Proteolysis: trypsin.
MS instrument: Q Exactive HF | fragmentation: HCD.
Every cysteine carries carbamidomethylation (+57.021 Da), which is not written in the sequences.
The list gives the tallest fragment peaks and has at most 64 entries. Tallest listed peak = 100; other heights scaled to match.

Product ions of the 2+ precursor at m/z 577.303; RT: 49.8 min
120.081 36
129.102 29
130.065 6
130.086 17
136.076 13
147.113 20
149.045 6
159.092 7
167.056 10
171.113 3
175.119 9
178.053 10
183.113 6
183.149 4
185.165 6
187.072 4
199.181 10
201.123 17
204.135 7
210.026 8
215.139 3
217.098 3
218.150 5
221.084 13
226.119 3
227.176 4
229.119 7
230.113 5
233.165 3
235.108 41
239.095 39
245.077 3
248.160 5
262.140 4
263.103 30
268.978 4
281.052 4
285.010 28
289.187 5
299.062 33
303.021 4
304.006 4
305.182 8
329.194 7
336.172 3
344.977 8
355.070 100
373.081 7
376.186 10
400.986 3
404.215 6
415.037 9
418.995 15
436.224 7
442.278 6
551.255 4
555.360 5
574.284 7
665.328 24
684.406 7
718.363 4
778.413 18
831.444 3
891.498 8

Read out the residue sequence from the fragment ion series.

The neutral mass of the precursor (m/z 577.303, 2+) is 1152.591 Da.

y ladder from the C-terminus, baseline water + proton = 19.018:
y1 147.113: +128.095 = K
y2 204.135: +57.022 = G
y3 305.182: +101.047 = T
y4 436.224: +131.042 = M
y6 665.328: +229.104 = tentatively Q + T, order unknown
y7 778.413: +113.085 = L/I
y8 891.498: +113.085 = L/I
Going from the last y ion to the whole peptide (MH+): 262.10 = tentatively D + F, or M + M, order unknown

Series: b; read from: N-terminus; start: a proton (1.007):
b2 263.103: +262.096 = tentatively D + F, or M + M, order unknown
b3 376.186: +113.083 = L/I

The steps fix [262.096]LL[229.104]MTGK, where a mass stands for residues that they leave open. L is written for L/I.

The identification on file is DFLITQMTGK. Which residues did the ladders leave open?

262.096 Da is DF, whose residues add up to 262.095.
229.104 Da is TQ, whose residues add up to 229.106.
Its calculated mass is 1152.585 Da, and the precursor gives 1152.591.

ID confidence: 99%
Ions assigned: imm(F) at 120.08; y1-H2O at 129.10; y1-NH3 at 130.09; y1 at 147.11; y2 at 204.14; a2 at 235.11; b2 at 263.10; y3 at 305.18; b3 at 376.19; y4 at 436.22; y6 at 665.33; y7 at 778.41; y8 at 891.50